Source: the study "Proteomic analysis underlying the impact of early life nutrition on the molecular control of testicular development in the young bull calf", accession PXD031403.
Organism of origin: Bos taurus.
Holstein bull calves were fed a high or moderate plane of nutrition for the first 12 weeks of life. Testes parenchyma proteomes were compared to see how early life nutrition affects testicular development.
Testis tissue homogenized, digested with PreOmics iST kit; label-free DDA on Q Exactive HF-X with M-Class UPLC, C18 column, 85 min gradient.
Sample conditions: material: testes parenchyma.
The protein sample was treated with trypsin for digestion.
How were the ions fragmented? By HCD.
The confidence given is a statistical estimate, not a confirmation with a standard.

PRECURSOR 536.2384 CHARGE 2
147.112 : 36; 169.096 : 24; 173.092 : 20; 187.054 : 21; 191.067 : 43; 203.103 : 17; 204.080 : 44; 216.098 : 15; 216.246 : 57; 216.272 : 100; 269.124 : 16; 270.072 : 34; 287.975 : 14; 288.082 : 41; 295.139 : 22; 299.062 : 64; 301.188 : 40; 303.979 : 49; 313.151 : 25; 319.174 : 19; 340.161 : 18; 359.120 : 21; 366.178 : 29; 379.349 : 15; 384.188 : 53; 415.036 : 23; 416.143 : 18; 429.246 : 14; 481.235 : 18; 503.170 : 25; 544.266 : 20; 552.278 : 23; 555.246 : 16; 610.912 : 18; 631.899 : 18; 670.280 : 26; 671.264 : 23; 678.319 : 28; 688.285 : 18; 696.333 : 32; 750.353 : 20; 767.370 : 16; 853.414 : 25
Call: APNTPASGANGD, very strong, 99%
Modified residues: none | Calculated mass: 1070.4629 Da | Precursor error: -0.6 ppm | Explained intensity: 40% | Bonds covered: 6 of 11 | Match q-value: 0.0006 | Protein's organism: Achromobacter lyticus | Peptide ends: one end was not made by the enzyme
Ion assignments: 169.096: b2+ | 191.067: y2+ | 216.098: ASG internal | 288.082: y3-NH3+ | 295.139: PNT-H2O internal | 313.151: PNT internal | 359.120: y4-NH3+ | 366.178: b4-H2O+ | 384.188: b4+ | 416.143: y5-NH3+ | 503.170: y6-NH3+ | 552.278: b6+ | 670.280: y8-H2O+ | 671.264: y8-NH3+ | 678.319: b8-H2O+ | 688.285: y8+ | 696.333: b8+ | 767.370: b9+